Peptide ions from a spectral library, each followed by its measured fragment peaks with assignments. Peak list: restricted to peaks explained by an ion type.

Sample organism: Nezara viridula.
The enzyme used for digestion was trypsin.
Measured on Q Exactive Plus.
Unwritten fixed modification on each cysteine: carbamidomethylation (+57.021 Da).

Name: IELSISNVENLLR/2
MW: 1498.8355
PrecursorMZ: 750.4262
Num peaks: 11
215.139 278 a2
243.134 659 b2
425.240 274 b4-H2O
443.245 93 b4
644.374 238 y5
743.438 90 y6
857.478 151 y7
944.512 999 y8
1057.591 326 y9
1144.632 367 y10
1257.713 400 y11
Conf.: very high